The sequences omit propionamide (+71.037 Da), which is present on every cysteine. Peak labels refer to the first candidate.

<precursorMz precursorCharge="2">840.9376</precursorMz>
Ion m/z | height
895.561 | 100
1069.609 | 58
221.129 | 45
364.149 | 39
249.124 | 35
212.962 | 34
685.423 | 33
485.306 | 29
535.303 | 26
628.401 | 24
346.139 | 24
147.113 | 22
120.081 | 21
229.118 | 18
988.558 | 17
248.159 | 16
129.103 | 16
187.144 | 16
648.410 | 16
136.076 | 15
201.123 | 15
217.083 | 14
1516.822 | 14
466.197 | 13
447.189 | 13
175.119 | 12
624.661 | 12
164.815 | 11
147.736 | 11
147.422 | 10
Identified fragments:
- y1, 147.113
- y2, 248.159
- y6, 628.401
- y7, 685.423
- y9, 895.561
- y10, 1069.609
- y10^2+, 535.303
- b2, 249.124
- b3, 364.149
- y1-18, 129.103
- b3-18, 346.139
- b4-18, 447.189
- a2, 221.129
- int VT, 201.123
- int DT, 217.083
- immonium F, 120.081
Potential peptides: {"TFDTFCPLGPALVTK": 0.99}
PTMs: only the fixed ones; Elemental formula: C78H121N17O22S; Explained intensity: 69%; Cleavages seen: 8 of 14; Order not shown by the fragments: T1-F2, T4-F5, P7-L8, P10-V13

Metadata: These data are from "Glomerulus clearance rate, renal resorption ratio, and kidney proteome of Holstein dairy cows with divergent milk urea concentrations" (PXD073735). The specimen is from Bos taurus. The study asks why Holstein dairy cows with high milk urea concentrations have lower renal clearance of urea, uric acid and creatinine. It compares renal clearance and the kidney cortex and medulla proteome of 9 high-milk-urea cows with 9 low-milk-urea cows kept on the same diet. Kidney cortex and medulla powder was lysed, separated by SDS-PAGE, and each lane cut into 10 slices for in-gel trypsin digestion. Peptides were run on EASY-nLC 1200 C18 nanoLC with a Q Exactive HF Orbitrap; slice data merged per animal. Recorded for this sample: strain: German Holstein; material: kidney cortex and medulla; medium: total mixed ration, 15% crude protein. Protein digestion was performed with trypsin. The data come from Q Exactive HF.